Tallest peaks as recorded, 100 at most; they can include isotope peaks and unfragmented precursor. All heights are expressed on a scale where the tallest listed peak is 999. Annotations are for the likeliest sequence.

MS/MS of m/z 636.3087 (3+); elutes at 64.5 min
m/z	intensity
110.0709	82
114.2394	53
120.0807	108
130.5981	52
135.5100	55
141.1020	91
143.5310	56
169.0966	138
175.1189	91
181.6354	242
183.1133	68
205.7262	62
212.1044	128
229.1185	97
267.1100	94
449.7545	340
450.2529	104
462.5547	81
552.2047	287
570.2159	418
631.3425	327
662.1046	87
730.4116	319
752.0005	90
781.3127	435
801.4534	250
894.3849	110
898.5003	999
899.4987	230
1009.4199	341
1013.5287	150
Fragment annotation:
| m/z | ion |
|---|---|
| 175.1189 | y1 |
| 631.3425 | y5 |
| 730.4116 | y6 |
| 801.4534 | y7 |
| 898.5003 | y8 |
| 449.7545 | y8^2 |
| 1013.5287 | y9 |
| 267.1100 | b2 |
| 570.2159 | b5 |
| 781.3127 | b7 |
| 1009.4199 | b9 |
| 552.2047 | b5-H2O |
| 141.1020 | internal-PA-CO |
| 169.0966 | internal-PA |
| 212.1044 | internal-PN |
| 229.1185 | internal-LD |
| 110.0709 | immonium H |
| 450.2529 | y8^2 13C |
| 899.4987 | y8 13C |
Assignment: HEESSPNLDPAVEVVER
Confidence: confident
Chemical formula: C80H127N23O31; Calculated monoisotopic mass: 1905.9068 Da; Error: -1.3 ppm; Bond coverage: 9 of 16; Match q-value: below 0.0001; Protein's organism: Arabidopsis thaliana; Stretches of unproven order: H1-E2, E3-S5, P6-N7, E13-E16

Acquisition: The sample analysed here came from Arabidopsis thaliana. Conditions of this sample: genotype: DCS1 overexpression (YFP tag); treatment: immunoprecipitation bait DCS1 (YFP tag). Proteins were subjected to digestion with trypsin. Acquisition: HCD on Orbitrap Fusion.